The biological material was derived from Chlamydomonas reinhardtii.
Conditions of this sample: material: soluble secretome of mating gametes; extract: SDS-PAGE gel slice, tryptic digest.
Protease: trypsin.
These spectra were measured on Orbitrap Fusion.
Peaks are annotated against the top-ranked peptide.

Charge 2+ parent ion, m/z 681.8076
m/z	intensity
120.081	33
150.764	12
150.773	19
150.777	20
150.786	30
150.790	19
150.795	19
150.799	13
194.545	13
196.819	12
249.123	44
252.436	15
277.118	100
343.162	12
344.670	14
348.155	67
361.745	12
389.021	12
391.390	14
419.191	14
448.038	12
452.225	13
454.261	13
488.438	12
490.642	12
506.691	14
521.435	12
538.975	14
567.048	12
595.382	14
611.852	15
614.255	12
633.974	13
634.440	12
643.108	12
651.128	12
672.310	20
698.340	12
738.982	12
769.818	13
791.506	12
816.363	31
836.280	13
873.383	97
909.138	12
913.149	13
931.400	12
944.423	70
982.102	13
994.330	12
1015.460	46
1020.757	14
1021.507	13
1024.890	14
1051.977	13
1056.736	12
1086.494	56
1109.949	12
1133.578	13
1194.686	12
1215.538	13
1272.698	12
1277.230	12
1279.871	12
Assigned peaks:
452.225  y4
672.310  y6 +GY
816.363  y8 +GS
873.383  y9 +G
944.423  y10 +A
1015.460  y11 +A
1086.494  y12 +A
1215.538  y13 +E
277.118  b2 +FE
348.155  b3 +A
419.191  b4 +A
249.123  a2
343.162  internal EAAA
120.081  F immonium
ID: FEAAAGGSGYGYGR
Confidence in the match: 0.99
PTMs: none | Molecular formula: C60H83N17O20 | Theoretical neutral mass: 1361.6000 Da | Bond coverage: 8 of 13 | Residues whose order the peaks leave open: G7-S8, G9-Y10, G11-R14